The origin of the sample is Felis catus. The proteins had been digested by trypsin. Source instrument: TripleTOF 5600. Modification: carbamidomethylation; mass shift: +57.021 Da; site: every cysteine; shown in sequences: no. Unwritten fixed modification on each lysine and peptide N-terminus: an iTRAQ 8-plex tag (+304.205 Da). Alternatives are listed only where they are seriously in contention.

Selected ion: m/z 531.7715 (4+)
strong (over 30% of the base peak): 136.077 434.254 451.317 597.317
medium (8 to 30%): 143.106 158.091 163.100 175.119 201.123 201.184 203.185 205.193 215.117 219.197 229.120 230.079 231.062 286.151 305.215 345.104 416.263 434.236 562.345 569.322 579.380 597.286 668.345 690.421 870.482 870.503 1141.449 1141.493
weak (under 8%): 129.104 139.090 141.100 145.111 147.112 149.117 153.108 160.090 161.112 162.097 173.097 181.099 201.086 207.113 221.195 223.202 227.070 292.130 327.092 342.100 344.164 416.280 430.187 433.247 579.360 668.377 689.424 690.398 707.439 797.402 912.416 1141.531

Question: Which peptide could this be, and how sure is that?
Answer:
1. EYAEDDNIYQQK (almost certain)

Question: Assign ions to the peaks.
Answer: 136.08 imm Y, 201.09 AE internal, 230.08 DN internal, 231.06 DD internal, 292.13 YQ internal, 305.22 intact tag, 345.10 DDN internal, 434.25 b1+, 451.32 y1+, 562.35 y2-NH3+, 569.32 a2+, 579.38 y2+, 597.32 b2+, 668.35 b3+, 689.42 y3-H2O+, 690.40 y3-NH3+, 707.44 y3+, 797.40 b4+, 870.50 y4+, 912.42 b5+, 1141.49 b7+

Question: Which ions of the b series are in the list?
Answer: b1, b2, b3, b4, b5 and b7.

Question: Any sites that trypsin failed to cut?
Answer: The peptide contains none.